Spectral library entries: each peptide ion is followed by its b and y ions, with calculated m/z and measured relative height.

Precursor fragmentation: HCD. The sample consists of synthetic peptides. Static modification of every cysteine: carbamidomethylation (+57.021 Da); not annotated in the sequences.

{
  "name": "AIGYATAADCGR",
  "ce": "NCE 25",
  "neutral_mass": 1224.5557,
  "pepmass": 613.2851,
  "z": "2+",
  "mz_array": [175.119, 185.128, 232.140, 242.150, 375.664, 392.171, 405.213, 411.182, 476.250, 492.714, 507.198, 521.225, 577.298, 577.767, 578.235, 648.335, 649.272, 719.372, 750.320, 821.357, 834.399, 984.420, 1041.442],
  "intensity_array": [0.027, 0.409, 0.022, 0.281, 0.030, 0.133, 0.136, 0.016, 0.146, 0.044, 0.196, 0.080, 0.053, 0.075, 0.408, 0.039, 0.473, 0.016, 0.852, 1.000, 0.011, 0.142, 0.960],
  "assignment": ["y1+", "b2+", "y2+", "b3+", "y7++", "y3+", "b4+", "y8++", "b5+", "y9++", "y4+", "y10++", "b6+", "y11++", "y5+", "b7+", "y6+", "b8+", "y7+", "y8+", "b9+", "y9+", "y10+"]
}

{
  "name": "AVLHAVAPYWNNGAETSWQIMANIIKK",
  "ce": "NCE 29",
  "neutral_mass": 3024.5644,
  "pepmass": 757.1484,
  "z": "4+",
  "mz_array": [147.113, 171.113, 275.208, 284.197, 331.703, 380.229, 388.292, 409.252, 421.256, 461.761, 465.794, 492.293, 501.376, 529.823, 554.801, 591.361, 611.822, 615.419, 622.863, 640.000, 662.398, 666.379, 668.844, 686.456, 697.354, 702.026, 716.903, 732.873, 759.451, 781.424, 788.732, 812.411, 816.943, 817.496, 845.453, 902.475, 922.515, 930.581, 959.496, 960.494, 1052.536, 1058.639, 1108.594, 1134.068, 1222.637, 1244.718, 1331.750, 1432.798, 1561.841],
  "intensity_array": [0.068, 0.048, 0.122, 0.012, 0.020, 0.267, 0.074, 0.026, 0.116, 0.033, 0.027, 0.239, 0.034, 0.023, 0.088, 0.349, 0.055, 0.057, 0.035, 0.015, 1.000, 0.070, 0.038, 0.143, 0.072, 0.033, 0.159, 0.014, 0.059, 0.202, 0.033, 0.015, 0.180, 0.282, 0.468, 0.359, 0.688, 0.196, 0.351, 0.171, 0.115, 0.117, 0.080, 0.033, 0.026, 0.056, 0.062, 0.041, 0.024],
  "assignment": ["y1+", "b2+", "y2+", "b3+", "b7++", "b8++", "y3+", "y7++", "b4+", "b9++", "y8++", "b5+", "y4+", "y9++", "b10++", "b6+", "b11++", "y5+", "y10++", "y17+++", "b7+", "y11++", "b12++", "y6+", "b13++", "y18+++", "y12++", "b14++", "b8+", "y13++", "y20+++", "y21+++", "y14++", "y7+", "y15++", "y16++", "b9+", "y8+", "y17++", "b26+++", "y18++", "y9+", "b10+", "y19++", "b11+", "y10+", "y11+", "y12+", "y13+"]
}

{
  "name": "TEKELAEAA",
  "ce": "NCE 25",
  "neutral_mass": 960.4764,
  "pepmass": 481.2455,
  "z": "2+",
  "mz_array": [161.092, 231.098, 290.135, 336.682, 359.193, 361.172, 401.203, 436.722, 488.235, 601.319, 672.356, 731.393, 801.399, 860.436, 872.436],
  "intensity_array": [0.768, 0.222, 0.064, 0.086, 0.026, 0.058, 0.498, 0.548, 0.072, 0.164, 0.327, 0.321, 1.000, 0.044, 0.223],
  "assignment": ["y2+", "b2+", "y3+", "b6++", "b3+", "y4+", "b7++", "b8++", "b4+", "b5+", "b6+", "y7+", "b7+", "y8+", "b8+"]
}

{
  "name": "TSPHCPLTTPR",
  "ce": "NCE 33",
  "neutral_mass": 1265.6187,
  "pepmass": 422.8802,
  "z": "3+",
  "mz_array": [136.589, 175.119, 189.087, 212.103, 272.172, 286.140, 292.118, 340.645, 342.706, 373.219, 422.721, 423.199, 474.267, 491.250, 539.777, 583.229, 587.351, 680.282, 684.404, 844.435, 981.493],
  "intensity_array": [0.007, 0.342, 0.359, 0.018, 0.304, 0.064, 0.036, 0.013, 0.041, 0.189, 0.112, 0.082, 1.000, 0.312, 0.184, 0.096, 0.119, 0.018, 1.000, 0.636, 0.051],
  "assignment": ["y2++", "y1+", "b2+", "b4++", "y2+", "b3+", "b5++", "b6++", "y6++", "y3+", "y7++", "b4+", "y4+", "y8++", "y9++", "b5+", "y5+", "b6+", "y6+", "y7+", "y8+"]
}

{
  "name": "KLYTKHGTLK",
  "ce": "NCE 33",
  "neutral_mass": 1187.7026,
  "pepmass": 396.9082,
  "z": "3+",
  "mz_array": [147.113, 278.166, 392.737, 418.266, 474.269, 530.811, 555.325, 683.420, 784.468],
  "intensity_array": [1.000, 0.360, 0.302, 0.882, 0.688, 0.257, 0.836, 0.371, 0.415],
  "assignment": ["y1+", "y5++", "y7++", "y4+", "y8++", "y9++", "y5+", "y6+", "y7+"]
}

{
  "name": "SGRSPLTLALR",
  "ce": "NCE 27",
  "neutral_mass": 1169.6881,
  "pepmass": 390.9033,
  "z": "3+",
  "mz_array": [145.061, 175.119, 180.124, 194.601, 236.666, 243.127, 287.190, 288.203, 299.669, 301.162, 350.193, 359.240, 388.194, 406.735, 472.324, 485.247, 542.335, 573.372, 598.331, 686.456, 699.378, 812.462],
  "intensity_array": [0.009, 0.203, 0.008, 0.035, 0.055, 0.441, 0.026, 0.228, 0.059, 0.040, 0.137, 1.000, 0.186, 0.016, 0.739, 0.016, 0.020, 0.953, 0.435, 0.036, 0.272, 0.014],
  "assignment": ["b2+", "y1+", "y3++", "b4++", "y4++", "b5++", "y5++", "y2+", "b6++", "b3+", "b7++", "y3+", "b4+", "b8++", "y4+", "b5+", "y10++", "y5+", "b6+", "y6+", "b7+", "b8+"]
}

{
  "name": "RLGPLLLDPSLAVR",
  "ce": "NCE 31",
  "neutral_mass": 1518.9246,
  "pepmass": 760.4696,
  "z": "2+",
  "mz_array": [175.119, 327.214, 345.224, 588.361, 623.880, 642.393, 650.435, 757.420, 763.519, 870.504, 878.546, 1062.631, 1175.715, 1246.752, 1250.747, 1345.820, 1363.831],
  "intensity_array": [0.088, 0.005, 0.005, 0.006, 0.017, 1.000, 0.007, 0.005, 0.017, 0.007, 0.817, 0.015, 0.012, 0.020, 0.006, 0.026, 0.019],
  "assignment": ["y1+", "b3+", "y3+", "b11++", "b12++", "y6+", "b6+", "y7+", "b7+", "y8+", "b8+", "b10+", "b11+", "b12+", "y12+", "b13+", "y13+"]
}

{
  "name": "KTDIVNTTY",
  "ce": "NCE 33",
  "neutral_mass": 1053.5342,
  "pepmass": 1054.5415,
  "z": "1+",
  "mz_array": [230.150, 283.129, 345.177, 384.177, 458.261, 498.219, 557.329, 671.372, 710.372, 772.420, 873.468],
  "intensity_array": [0.110, 0.124, 0.521, 0.050, 0.583, 0.051, 1.000, 0.310, 0.051, 0.328, 0.307],
  "assignment": ["b2+", "y2+", "b3+", "y3+", "b4+", "y4+", "b5+", "b6+", "y6+", "b7+", "b8+"]
}